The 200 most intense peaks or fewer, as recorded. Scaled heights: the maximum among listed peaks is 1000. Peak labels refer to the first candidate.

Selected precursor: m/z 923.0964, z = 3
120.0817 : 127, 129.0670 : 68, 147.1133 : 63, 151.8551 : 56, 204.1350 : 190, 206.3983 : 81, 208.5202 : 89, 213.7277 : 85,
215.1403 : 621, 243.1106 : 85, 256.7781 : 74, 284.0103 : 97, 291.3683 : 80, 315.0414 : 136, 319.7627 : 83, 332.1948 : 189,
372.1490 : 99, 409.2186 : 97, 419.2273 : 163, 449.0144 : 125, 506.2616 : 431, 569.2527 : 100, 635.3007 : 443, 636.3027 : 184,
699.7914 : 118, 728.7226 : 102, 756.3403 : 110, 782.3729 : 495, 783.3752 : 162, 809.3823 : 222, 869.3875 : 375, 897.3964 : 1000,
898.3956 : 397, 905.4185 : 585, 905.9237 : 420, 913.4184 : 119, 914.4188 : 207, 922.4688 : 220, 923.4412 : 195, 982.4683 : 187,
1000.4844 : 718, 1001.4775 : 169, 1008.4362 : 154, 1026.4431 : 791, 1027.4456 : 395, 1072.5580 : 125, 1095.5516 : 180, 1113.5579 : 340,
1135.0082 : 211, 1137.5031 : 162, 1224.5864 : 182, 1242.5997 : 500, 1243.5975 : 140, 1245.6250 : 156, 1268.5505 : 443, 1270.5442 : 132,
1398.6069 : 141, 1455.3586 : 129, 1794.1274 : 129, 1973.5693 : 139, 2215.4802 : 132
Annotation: 147.1133 [y1 +K], 204.1350 [y2 +G], 332.1948 [y4 +GA], 419.2273 [y5 +S], 506.2616 [y6 +S], 635.3007 [y7 +E], 782.3729 [y8 +F], 897.3964 [y9 +D], 1026.4431 [y10 +E], 1268.5505 [y13 +GGQ], 1008.4362 [y10-H2O], 129.0670 [internal-GA], 243.1106 [internal-GGQ], 120.0817 [Imm-F], 636.3027 [y7 isotope], 783.3752 [y8 isotope], 898.3956 [y9 isotope], 1027.4456 [y10 isotope]
Best hit: EKEIETYHNLLEGGQEDFESSGAGK
Confidence: 0.90
Modifications: none | Calculated mass: 2766.2620 Da | Observed mass: 2766.267 Da | Order taken from the database: E1-E12, G13-Q15, G22-A23

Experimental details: Source species: Homo sapiens. Which fragmentation method? HCD.